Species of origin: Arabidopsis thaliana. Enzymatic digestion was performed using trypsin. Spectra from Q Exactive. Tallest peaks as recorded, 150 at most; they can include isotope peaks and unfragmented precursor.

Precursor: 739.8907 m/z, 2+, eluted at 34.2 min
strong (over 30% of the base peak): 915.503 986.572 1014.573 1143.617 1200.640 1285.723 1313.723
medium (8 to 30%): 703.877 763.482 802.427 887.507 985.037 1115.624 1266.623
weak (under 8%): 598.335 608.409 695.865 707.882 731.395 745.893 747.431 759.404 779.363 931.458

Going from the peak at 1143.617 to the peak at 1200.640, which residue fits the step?
It works out to 57.023, which fits glycine (G) (residue mass 57.021).

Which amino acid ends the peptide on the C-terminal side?
Methionine (M).

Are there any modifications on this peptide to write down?
Yes, the peptide carries oxidation on M13.

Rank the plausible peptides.
VINDRFGIVEGLM[Oxidation] (99%)

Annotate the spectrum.
  1266.623 y11
  598.335 b5
  802.427 b7
  915.503 b8
  1014.573 b9
  1143.617 b10
  1200.640 b11
  1313.723 b12
  887.507 a8
  1115.624 a10
  1285.723 a12

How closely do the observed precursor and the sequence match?
Calculated m/z 739.8872 implies an error of +4.7 ppm.

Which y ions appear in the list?
y11.